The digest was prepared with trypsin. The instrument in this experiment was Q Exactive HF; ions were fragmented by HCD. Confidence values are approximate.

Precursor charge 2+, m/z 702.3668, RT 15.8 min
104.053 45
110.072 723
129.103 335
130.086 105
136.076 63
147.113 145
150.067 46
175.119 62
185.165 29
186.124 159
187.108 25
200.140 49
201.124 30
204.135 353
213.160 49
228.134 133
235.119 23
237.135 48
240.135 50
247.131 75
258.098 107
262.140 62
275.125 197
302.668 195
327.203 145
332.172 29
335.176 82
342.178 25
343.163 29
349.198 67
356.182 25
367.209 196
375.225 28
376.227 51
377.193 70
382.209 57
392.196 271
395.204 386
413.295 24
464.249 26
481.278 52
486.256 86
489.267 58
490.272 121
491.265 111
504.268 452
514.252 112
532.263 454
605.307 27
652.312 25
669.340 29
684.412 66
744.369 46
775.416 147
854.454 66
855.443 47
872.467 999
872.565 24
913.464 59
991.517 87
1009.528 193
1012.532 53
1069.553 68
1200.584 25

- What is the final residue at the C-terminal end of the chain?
  Lysine [K].

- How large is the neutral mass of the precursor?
  Neutral mass: 1402.719 Da; formula: (m/z − 1.00728) × 2.

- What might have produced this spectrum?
  GTVHHPGLNVGMGK, 0.99

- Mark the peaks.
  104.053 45 imm. M
110.072 723 imm. H
129.103 335 y1-H2O
130.086 105 y1-NH3
136.076 63 n/a
147.113 145 y1
150.067 46 n/a
175.119 62 n/a
185.165 29 n/a
186.124 159 y2-H2O
187.108 25 y2-NH3
200.140 49 int(LN-CO)
201.124 30 int(TV)
204.135 353 y2
213.160 49 n/a
228.134 133 int(LN)
235.119 23 int(HP)
237.135 48 int(VH)
240.135 50 b3-H2O
247.131 75 int(HH-CO)
258.098 107 n/a
262.140 62 n/a
275.125 197 int(HH)
302.668 195 n/a
327.203 145 int(LNV)
332.172 29 n/a
335.176 82 y3
342.178 25 n/a
343.163 29 n/a
349.198 67 n/a
356.182 25 n/a
367.209 196 a4
375.225 28 n/a
376.227 51 n/a
377.193 70 b4-H2O
382.209 57 int(PGLN)
392.196 271 y4
395.204 386 b4
413.295 24 n/a
464.249 26 n/a
481.278 52 int(PGLNV)
486.256 86 n/a
489.267 58 n/a
490.272 121 n/a
491.265 111 y5
504.268 452 a5
514.252 112 b5-H2O
532.263 454 b5
605.307 27 y6
652.312 25 n/a
669.340 29 n/a
684.412 66 n/a
744.369 46 n/a
775.416 147 y8
854.454 66 n/a
855.443 47 y9-NH3
872.467 999 y9
872.565 24 n/a
913.464 59 b9
991.517 87 n/a
1009.528 193 y10
1012.532 53 b10
1069.553 68 b11
1200.584 25 b12

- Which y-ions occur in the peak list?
  y1, y2, y3, y4, y5, y6, y8, y9 and y10.

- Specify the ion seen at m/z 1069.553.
  The peak at m/z 1069.553 is b11: the first 11 residues (GTVHHPGLNVG), charge 1+.